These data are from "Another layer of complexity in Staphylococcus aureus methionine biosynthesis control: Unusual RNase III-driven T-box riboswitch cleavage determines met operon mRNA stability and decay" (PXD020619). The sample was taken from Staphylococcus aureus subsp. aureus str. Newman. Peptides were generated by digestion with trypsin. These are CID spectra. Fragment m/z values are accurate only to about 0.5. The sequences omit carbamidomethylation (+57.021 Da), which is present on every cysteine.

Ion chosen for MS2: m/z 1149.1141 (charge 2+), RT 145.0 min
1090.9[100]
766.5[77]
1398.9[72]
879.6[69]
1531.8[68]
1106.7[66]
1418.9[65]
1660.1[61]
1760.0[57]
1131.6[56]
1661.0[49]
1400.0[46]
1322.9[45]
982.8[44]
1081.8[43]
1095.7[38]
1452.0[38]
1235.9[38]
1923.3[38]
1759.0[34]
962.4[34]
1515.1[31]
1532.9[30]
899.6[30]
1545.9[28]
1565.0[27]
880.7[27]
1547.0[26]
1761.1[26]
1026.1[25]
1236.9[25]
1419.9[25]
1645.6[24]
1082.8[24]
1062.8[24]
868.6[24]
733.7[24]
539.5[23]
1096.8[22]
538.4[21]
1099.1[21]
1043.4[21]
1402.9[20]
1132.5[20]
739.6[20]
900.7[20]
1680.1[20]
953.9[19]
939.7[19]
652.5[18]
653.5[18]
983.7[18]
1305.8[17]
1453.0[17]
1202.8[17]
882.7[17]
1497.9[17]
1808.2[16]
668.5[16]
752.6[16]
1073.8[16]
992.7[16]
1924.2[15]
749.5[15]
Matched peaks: 538.4 is y4; 539.5 is b5; 652.5 is y5; 749.5 is y6-NH3; 752.6 is b7; 766.5 is y6; 879.6 is y7; 880.7 is y7 13C; 882.7 is b8-NH3; 899.6 is b8; 900.7 is b8 13C; 992.7 is y8; 1026.1 is b17^2; 1043.4 is y17^2; 1062.8 is b9; 1090.9 is b18^2 or y18-H2O^2; 1106.7 is y9; 1235.9 is y10; 1236.9 is y10 13C; 1305.8 is b11; 1398.9 is y11; 1400.0 is y11 13C; 1418.9 is b12; 1419.9 is b12 13C; 1531.8 is b13; 1532.9 is b13 13C; 1545.9 is y12; 1547.0 is y12 13C; 1660.1 is y13; 1661.0 is y13 13C; 1759.0 is y14; 1760.0 is b15; 1761.1 is b15 13C; 1923.3 is b16; 1924.2 is b16 13C
Hits:
* VLINVVNFYENLLNNYKEV: 99%
Theoretical neutral mass: 2296.2103 Da
Mass error: +1.4 ppm
Explained intensity: 64%
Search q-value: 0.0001
Protein match: Hippurate hydrolase (hipO, A0A0H3K820)
Location: 365-383
Protein's organism: Staphylococcus aureus